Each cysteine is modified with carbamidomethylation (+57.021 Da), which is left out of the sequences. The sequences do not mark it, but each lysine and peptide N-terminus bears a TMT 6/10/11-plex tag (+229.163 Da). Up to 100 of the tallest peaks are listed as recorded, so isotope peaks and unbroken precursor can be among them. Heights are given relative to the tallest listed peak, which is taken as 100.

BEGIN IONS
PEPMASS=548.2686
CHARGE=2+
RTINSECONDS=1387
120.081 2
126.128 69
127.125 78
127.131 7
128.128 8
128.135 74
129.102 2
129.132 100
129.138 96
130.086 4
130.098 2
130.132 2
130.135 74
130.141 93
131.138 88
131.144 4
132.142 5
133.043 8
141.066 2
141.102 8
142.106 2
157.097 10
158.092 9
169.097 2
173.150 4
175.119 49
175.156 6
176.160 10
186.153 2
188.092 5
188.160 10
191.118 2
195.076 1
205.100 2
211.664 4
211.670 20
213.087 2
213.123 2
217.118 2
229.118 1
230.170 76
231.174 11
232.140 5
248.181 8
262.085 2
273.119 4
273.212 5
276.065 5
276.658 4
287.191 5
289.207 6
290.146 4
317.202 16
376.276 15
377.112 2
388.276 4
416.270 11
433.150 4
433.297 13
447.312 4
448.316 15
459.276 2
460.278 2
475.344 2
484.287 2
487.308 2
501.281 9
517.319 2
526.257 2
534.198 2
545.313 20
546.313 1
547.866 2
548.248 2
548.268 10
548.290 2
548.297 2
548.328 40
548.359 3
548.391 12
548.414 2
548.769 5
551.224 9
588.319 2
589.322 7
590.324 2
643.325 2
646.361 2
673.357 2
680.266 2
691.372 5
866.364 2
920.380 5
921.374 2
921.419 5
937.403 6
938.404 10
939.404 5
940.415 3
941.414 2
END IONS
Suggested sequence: SVETCDR (confident)
PTMs: only the fixed ones | Monoisotopic mass: 1094.5229 Da | Mass error: -0.2 ppm | Neutral mass: 1094.523 Da
Assigned peaks: tag reporter at 126.128, tag reporter at 127.125, tag reporter at 127.131, tag reporter at 128.128, tag reporter at 128.135, tag reporter at 129.132, tag reporter at 129.138, tag reporter at 130.132, tag reporter at 130.135, tag reporter at 130.141, tag reporter at 131.138, tag reporter at 131.144, tag reporter M+1 at 132.142, immonium C(cam) at 133.043, y1-17 at 158.092, y1 at 175.119, tag ion at 230.170, tag ion M+1 at 231.174, y2-17 at 273.119, a1 at 289.207, y2 at 290.146, b1 at 317.202, internal-TCD at 377.112, a2 at 388.276, b2 at 416.270, y3-17 at 433.150, a3 at 517.319, y4-17 at 534.198, b3 at 545.313, b3 M+1 at 546.313, parent^2+ at 548.268, y4 at 551.224, b4 at 646.361, y5 at 680.266, b6 at 921.419

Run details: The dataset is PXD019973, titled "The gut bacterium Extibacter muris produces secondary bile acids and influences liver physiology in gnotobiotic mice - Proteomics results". The origin of the sample is Mus musculus. Sample details: material: liver. Protease: trypsin. For these measurements the instrument was Q Exactive HF.